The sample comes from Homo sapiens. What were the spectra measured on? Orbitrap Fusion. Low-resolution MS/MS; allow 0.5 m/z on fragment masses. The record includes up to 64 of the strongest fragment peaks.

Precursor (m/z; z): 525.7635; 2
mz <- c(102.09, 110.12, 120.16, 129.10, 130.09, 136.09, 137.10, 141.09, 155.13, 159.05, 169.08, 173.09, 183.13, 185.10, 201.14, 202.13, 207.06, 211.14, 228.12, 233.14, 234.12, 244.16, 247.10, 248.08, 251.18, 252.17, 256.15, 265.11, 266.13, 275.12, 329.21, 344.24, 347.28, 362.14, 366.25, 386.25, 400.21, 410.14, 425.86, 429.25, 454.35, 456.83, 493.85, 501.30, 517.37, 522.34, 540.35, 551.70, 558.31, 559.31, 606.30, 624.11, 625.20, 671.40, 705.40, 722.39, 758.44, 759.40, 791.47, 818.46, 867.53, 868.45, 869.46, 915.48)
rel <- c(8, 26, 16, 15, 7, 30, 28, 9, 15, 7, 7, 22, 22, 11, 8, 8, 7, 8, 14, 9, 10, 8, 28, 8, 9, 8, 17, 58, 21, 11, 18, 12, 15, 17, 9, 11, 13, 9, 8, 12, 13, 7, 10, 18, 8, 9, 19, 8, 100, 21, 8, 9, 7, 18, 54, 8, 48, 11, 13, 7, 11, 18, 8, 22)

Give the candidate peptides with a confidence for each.
1) EYSIGTGSTK(+8)	high, 99%

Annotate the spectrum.
102.09 a1; 136.09 imm(Y); 155.13 y1; 251.18 y5^2; 256.15 y2; 265.11 a2; 275.12 b2-H2O; 362.14 b3-H2O; 400.21 y4; 501.30 y5; 540.35 y6-H2O; 558.31 y6; 559.31 y6+i; 671.40 y7; 758.44 y8; 759.40 y8+i; 868.45 a9